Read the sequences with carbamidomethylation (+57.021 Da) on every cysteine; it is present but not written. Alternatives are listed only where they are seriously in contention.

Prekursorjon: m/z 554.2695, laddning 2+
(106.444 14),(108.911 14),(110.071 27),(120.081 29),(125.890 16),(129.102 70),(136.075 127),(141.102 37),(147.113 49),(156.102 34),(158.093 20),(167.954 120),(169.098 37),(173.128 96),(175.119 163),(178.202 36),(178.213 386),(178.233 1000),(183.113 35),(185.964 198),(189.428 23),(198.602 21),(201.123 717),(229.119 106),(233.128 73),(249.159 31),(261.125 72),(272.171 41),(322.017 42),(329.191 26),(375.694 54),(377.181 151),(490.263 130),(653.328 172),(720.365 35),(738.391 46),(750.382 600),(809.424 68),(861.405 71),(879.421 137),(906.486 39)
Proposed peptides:
* DIEPYISDR, 99%
PTMs: none | Formula: C48H74N12O18 | Precursor mass error: +0.0 ppm | Cleavages seen: 6 of 8 | Precursor neutral mass: 1106.524 Da
Fragment assignments:
(106.444 14) [none],(108.911 14) [none],(110.071 27) [none],(120.081 29) [none],(125.890 16) [none],(129.102 70) [none],(136.075 127) [imm(Y)],(141.102 37) [none],(147.113 49) [none],(156.102 34) [none],(158.093 20) [y_1-NH3+],(167.954 120) [none],(169.098 37) [none],(173.128 96) [none],(175.119 163) [y_1+],(178.202 36) [none],(178.213 386) [none],(178.233 1000) [none],(183.113 35) [none],(185.964 198) [none],(189.428 23) [none],(198.602 21) [none],(201.123 717) [a_2+],(229.119 106) [b_2+],(233.128 73) [PY-CO internal],(249.159 31) [none],(261.125 72) [PY internal],(272.171 41) [none],(322.017 42) [none],(329.191 26) [none],(375.694 54) [y_6++],(377.181 151) [y_3+],(490.263 130) [y_4+],(653.328 172) [y_5+],(720.365 35) [none],(738.391 46) [none],(750.382 600) [y_6+],(809.424 68) [none],(861.405 71) [y_7-H2O+],(879.421 137) [y_7+],(906.486 39) [none]

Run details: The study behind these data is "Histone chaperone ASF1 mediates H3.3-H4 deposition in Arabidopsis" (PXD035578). Sample: Arabidopsis thaliana. Sample conditions: strain: Col-0; method: IP-MS, 140 min gradient, Orbitrap. The sample was digested using trypsin. Fragmented using HCD.